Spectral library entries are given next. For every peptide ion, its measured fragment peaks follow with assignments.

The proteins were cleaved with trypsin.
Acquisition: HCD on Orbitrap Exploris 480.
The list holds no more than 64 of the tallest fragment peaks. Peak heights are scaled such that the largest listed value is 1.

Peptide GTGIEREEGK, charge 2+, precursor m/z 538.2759
105.835=0.05
110.071=0.05
113.071=0.14
129.103=0.98 [y(1)-H2O]
130.087=0.20 [y(1)-NH3]
131.082=0.24 [a(2)]
141.066=0.06 [b(2)-H2O]
143.119=0.08
147.113=0.33 [y(1)]
159.077=0.15 [b(2)]
175.120=0.07
198.088=0.17 [b(3)-H2O]
204.135=0.37 [y(2)]
222.125=0.08
231.063=0.07
239.152=0.18
240.135=0.13
275.209=0.14
283.179=0.09
293.164=0.05
301.189=0.09
312.179=0.06
315.172=0.08 [y(3)-H2O]
332.109=0.08
333.177=0.07 [y(3)]
422.752=0.07
426.200=0.07
430.724=0.05 [y(7)^2]
459.240=0.38 [y(8)^2]
461.285=0.06
471.766=0.05
480.267=0.09
498.742=0.22
502.272=0.15
509.767=0.25 [y(9)^2]
520.270=0.13
520.758=0.24
529.287=0.94
529.787=1.00
597.303=0.10 [b(6)-NH3]
618.322=0.12 [y(5)]
630.372=0.28
633.375=0.08
714.339=0.06
715.372=0.06 [a(7)]
729.356=0.08 [y(6)-H2O]
730.343=0.10 [y(6)-NH3]
743.372=0.07 [b(7)]
747.371=0.43 [y(6)]
783.380=0.12
784.373=0.09
789.376=0.05
819.440=0.36
844.426=0.10
854.416=0.06
866.447=0.06
872.413=0.36 [b(8)]
899.469=0.06 [y(8)-H2O]
900.447=0.06 [y(8)-NH3]
911.448=0.07
917.475=0.62 [y(8)]
929.436=0.18 [b(9)]
947.448=0.14
948.463=0.07
How sure: 99%